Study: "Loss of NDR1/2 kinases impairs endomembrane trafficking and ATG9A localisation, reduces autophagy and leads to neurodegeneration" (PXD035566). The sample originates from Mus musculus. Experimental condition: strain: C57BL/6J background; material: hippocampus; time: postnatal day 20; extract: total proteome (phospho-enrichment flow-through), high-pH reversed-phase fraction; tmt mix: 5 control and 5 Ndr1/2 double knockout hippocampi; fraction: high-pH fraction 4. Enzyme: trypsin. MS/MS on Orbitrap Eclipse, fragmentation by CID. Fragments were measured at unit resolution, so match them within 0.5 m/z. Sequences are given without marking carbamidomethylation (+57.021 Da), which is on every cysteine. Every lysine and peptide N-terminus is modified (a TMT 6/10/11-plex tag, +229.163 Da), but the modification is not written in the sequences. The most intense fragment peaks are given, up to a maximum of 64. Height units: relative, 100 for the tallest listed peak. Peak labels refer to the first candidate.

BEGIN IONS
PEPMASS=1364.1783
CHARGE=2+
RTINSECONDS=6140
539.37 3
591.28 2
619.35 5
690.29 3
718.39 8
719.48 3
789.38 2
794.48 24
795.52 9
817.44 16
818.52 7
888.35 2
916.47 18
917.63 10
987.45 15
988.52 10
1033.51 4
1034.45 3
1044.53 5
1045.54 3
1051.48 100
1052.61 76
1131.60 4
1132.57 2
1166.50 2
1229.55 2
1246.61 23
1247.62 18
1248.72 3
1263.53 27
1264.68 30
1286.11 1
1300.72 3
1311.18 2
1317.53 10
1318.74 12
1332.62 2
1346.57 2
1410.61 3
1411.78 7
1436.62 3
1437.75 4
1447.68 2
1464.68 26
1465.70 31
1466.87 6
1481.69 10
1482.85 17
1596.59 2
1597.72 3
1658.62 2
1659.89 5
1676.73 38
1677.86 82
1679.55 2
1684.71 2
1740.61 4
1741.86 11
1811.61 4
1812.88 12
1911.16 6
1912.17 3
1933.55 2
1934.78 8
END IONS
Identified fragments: 539.37 [y2]; 591.28 [a3]; 619.35 [b3]; 690.29 [a4]; 718.39 [b4]; 719.48 [b4 isotope]; 789.38 [a5]; 794.48 [y5]; 795.52 [y5 isotope]; 817.44 [b5]; 818.52 [b5 isotope]; 916.47 [b6]; 917.63 [b6 isotope]; 987.45 [b7]; 988.52 [b7 isotope]; 1033.51 [y7-H2O]; 1044.53 [b8]; 1045.54 [b8 isotope]; 1051.48 [y7]; 1052.61 [y7 isotope]; 1131.60 [b9]; 1132.57 [b9 isotope]; 1166.50 [y8]; 1229.55 [b10-NH3]; 1246.61 [b10]; 1247.62 [b10 isotope]; 1263.53 [y9]; 1300.72 [b11-NH3]; 1317.53 [b11]; 1410.61 [y10]; 1436.62 [a12]; 1447.68 [b12-NH3]; 1464.68 [b12]; 1481.69 [y11]; 1676.73 [b14]; 1740.61 [y14]
First choice: TQCVVVAGSDAFPDPCPGTYK - firm, 99%
Mods: only the fixed ones | Matched intensity: 65% | Bond coverage: 14 of 20 | Species: Mus musculus | Observed mass: 2726.342 Da | Residues the ladder does not order: T1-C3, P15-C16, P17-T19, Y20-K21